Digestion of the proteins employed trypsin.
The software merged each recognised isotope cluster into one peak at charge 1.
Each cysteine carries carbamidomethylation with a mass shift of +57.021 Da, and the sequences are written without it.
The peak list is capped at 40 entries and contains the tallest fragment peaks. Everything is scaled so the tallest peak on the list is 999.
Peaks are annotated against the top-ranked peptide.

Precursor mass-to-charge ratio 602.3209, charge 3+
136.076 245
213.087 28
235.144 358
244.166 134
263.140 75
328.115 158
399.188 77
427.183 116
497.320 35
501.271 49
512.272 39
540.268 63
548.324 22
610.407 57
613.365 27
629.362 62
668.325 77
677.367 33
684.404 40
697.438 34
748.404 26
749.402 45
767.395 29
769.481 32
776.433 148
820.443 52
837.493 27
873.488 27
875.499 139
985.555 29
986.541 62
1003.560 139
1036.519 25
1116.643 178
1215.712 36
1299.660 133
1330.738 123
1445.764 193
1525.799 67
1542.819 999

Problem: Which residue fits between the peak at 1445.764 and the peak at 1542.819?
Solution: Between the peaks lies a gap of 97.055, matching proline (P), for which the residue mass is 97.053.

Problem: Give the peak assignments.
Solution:
m/z 1542.819: y13
m/z 235.144: a2
m/z 136.076: immonium Y
m/z 1445.764: y12
m/z 1116.643: y9
m/z 328.115: internal PDD
m/z 776.433: y6
m/z 875.499: y7
m/z 1003.560: y8
m/z 244.166: y2
m/z 1330.738: y11
m/z 427.183: internal VPDD
m/z 668.325: internal PDDVLQ
m/z 263.140: b2
m/z 1525.799: y13-NH3
m/z 540.268: internal PDDVL
m/z 986.541: y8-NH3
m/z 629.362: y5
m/z 501.271: y4
m/z 1215.712: y10
m/z 985.555: y8-H2O
m/z 213.087: internal PD

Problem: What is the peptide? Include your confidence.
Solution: YVPDDVLQVFKQEPK
Chance of being right: 99%

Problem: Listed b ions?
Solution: b2.